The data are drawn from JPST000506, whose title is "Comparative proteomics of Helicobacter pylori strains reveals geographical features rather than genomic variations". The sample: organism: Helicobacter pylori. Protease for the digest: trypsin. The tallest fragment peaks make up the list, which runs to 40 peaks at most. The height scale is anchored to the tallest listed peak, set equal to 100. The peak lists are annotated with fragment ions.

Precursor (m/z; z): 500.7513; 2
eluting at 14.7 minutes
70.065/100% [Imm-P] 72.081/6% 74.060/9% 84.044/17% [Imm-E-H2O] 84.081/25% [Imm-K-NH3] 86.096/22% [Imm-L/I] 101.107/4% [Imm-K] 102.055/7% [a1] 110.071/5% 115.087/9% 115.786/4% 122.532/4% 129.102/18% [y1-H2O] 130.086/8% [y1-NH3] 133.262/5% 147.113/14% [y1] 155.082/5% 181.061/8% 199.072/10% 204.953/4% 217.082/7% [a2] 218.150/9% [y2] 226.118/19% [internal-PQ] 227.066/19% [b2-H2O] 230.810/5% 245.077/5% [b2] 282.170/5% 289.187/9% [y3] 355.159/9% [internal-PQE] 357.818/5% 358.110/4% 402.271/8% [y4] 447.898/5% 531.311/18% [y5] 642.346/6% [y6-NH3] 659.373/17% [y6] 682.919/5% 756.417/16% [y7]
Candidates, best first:
* EDPQELAAK (prob. 0.99)
Monoisotopic mass: 999.4873 Da
Precursor error: +0.8 ppm
Intensity explained: 78%
Cleavages seen: 7 of 8
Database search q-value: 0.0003
Precursor neutral mass: 999.488 Da